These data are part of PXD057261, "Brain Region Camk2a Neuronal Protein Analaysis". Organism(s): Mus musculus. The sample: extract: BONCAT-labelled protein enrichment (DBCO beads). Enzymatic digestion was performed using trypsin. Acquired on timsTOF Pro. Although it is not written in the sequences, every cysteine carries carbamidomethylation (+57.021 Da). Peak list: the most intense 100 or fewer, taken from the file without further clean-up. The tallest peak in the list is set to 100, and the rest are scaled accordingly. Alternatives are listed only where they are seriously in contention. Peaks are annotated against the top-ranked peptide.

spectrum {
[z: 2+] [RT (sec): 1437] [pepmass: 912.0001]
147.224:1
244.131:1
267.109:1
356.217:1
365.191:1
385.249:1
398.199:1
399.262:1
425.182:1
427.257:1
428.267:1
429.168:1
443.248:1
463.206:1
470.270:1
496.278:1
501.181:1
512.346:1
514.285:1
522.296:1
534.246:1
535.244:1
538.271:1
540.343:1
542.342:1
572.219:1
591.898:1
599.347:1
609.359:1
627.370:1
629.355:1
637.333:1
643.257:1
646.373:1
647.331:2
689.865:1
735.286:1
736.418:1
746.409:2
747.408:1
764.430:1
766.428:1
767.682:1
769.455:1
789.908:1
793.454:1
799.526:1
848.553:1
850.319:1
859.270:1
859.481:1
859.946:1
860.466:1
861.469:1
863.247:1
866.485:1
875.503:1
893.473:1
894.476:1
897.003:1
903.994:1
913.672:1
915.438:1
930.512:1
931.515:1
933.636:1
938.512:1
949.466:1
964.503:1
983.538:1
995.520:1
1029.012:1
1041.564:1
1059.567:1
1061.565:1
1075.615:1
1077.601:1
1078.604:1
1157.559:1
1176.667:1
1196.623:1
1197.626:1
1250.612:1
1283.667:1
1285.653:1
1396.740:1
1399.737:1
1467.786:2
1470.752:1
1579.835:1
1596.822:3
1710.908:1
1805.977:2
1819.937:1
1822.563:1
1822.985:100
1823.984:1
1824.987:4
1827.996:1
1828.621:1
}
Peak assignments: y4 463.21 | y5 +A 534.25 | y6 +L 647.33 | y7 +V 746.41 | y8 +I 859.48 | y9 +A 930.51 | y10 +E 1059.57 | y11 +H 1196.62 | y12 +S 1283.67 | y13 +L 1396.74 | y14 +A 1467.79 | y15 +E 1596.82 | b3 +LIE 356.22 | b4 +A 427.26 | b5 +L 540.34 | b6 +S 627.37 | b7 +H 764.43 | b8 +E 893.47 | b9 +A 964.50 | b10 +I 1077.60 | b11 +V 1176.67 | y10-H2O 1041.56 | y13-H2O 2+ 689.87 | y15-H2O 2+ 789.91 | b6-H2O 609.36 | a4 399.26 | a5 512.35 | p 1822.99 | y7 13C 747.41 | b8 13C 894.48 | y9 13C 931.52 | b10 13C 1078.60 | y11 13C 1197.63 | p 13C 1823.98
ID: LIEALSHEAIVLAACGR
Certainty: strong, 90%
Modifications: only the fixed ones; Calculated mass: 1821.9771 Da; Precursor mass error: +4.7 ppm; Share of listed intensity explained: 86%; Organism: Mus musculus; Neutral mass: 1821.986 Da